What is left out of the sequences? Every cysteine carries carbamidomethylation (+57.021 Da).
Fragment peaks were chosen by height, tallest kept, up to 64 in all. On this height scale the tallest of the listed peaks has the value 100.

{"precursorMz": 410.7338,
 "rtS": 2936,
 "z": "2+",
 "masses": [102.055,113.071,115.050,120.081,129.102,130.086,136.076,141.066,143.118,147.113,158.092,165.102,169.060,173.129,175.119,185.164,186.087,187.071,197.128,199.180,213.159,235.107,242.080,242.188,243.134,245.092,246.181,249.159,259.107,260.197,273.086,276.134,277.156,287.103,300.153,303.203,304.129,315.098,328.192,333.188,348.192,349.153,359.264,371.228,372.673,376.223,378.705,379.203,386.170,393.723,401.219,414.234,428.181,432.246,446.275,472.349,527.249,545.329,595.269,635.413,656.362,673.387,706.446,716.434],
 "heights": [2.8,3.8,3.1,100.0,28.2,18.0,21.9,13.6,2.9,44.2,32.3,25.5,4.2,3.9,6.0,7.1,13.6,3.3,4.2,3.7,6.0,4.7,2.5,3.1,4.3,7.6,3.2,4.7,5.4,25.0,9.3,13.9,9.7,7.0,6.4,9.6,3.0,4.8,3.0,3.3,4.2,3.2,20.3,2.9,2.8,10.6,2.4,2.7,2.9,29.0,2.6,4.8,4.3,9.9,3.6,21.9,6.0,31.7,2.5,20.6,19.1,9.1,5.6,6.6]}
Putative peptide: FQIEGVK (almost certain, 99%)
Chemical formula: C38H61N9O11
Mass error: +4.9 ppm
Backbone bonds with an ion: 6 of 6
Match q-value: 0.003
From protein: Patatin (AXG93_3943s1250, A0A176WD98)
Protein positions: 315-321
Stretches of unproven order: none
Ions assigned: 120.081 = immonium F; 147.113 = y1; 545.329 = y5; 129.102 = y1-H2O; 656.362 = y6-NH3; 130.086 = y1-NH3; 276.134 = b2; 432.246 = y4; 303.203 = y3; 673.387 = y6; 300.153 = internal-IEG; 259.107 = b2-NH3; 414.234 = y4-H2O; 246.181 = y2; 328.192 = y6-H2O 2+; 102.055 = immonium E
Looks chimeric with: NAYIVIK [z=2] - 186.087 = b2; 260.197 = y2; 349.153 = b3; 359.264 = y3; 472.349 = y4; 635.413 = y5; 706.446 = y6

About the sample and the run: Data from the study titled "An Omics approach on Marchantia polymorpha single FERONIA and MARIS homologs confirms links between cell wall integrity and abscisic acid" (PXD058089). Species: Marchantia polymorpha. The sample: run type: fraction series; material: thallus with rhizoids; pooled conditions: Tak-1, Tak-2, Mpfer-1, Mpmri-1; extract: strong cation exchange fractionation; fraction: SCX fraction 6. The peptides result from digestion with trypsin. Which instrument and fragmentation? Q Exactive Plus and HCD.